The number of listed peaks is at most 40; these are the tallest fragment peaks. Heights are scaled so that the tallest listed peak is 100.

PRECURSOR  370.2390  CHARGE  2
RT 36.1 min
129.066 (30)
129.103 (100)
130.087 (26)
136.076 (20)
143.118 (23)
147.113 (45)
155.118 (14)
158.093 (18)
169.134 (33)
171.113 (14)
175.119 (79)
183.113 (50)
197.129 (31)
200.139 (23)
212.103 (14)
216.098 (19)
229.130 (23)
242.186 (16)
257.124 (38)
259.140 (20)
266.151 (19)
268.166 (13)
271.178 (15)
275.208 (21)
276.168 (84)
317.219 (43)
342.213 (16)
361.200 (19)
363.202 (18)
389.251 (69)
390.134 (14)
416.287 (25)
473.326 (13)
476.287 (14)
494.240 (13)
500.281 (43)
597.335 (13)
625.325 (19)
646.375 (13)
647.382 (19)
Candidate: (pyro)-QVVLGLK
Confidence: probable, 90%
Chemical formula: C35H62N8O9
Precursor mass error: -0.7 ppm
Matched intensity: 25%
Cleavages seen: 2 of 6
Residues whose order the peaks leave open: Q1-L4, G5-L6
Fragment assignments: {"y1-H2O": 129.10, "y1-NH3": 130.09, "y1": 147.11, "a2": 183.11, "y2-H2O": 242.19, "y3": 317.22}

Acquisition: The sample under study is from Moorella thermoacetica ATCC 39073. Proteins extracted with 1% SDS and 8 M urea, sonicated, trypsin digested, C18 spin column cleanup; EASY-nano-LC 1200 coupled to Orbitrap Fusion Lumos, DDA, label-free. Conditions of this sample: strain: ATCC 39073. Digestion enzyme: trypsin. Setup: Orbitrap Fusion Lumos, HCD.